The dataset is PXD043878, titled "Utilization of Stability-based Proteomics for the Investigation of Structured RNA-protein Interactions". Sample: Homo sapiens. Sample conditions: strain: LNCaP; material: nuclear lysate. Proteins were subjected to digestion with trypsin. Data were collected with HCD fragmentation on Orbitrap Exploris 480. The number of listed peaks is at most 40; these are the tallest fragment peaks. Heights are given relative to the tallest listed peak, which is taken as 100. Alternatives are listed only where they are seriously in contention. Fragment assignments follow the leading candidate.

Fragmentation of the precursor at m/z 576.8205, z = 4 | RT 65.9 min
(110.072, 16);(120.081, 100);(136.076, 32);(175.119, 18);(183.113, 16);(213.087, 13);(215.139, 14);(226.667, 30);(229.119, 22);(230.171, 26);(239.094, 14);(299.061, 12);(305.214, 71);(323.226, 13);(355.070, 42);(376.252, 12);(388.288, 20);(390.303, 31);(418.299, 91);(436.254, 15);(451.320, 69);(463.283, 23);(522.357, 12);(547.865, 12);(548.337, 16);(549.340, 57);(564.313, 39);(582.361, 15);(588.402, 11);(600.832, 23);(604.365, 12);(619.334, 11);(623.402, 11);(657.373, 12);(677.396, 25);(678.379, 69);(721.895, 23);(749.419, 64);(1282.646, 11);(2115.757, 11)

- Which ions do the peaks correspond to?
  451.320 = y1 +K[+304.2071] | 522.357 = y2 +A | 623.402 = y3 +T | 600.832 = y7^2 | 657.373 = y8^2 +L | 721.895 = y9^2 +E | 418.299 = b1 +[+304.2071]-I | 549.340 = b2 +M | 678.379 = b3 +E | 749.419 = b4 +A | 390.303 = a1 | 136.076 = immonium Y | 305.214 = intact tag

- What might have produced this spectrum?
  [+304.2071]-IMEAIELYREETAK[+304.2071] - 99%

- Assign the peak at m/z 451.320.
  m/z 451.320 is due to y1, that is, the last residue (K), charge 1+.

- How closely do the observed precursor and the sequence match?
  Calculated m/z: 576.8246; error: -7.1 ppm.

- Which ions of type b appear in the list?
  b1, b2, b3 and b4.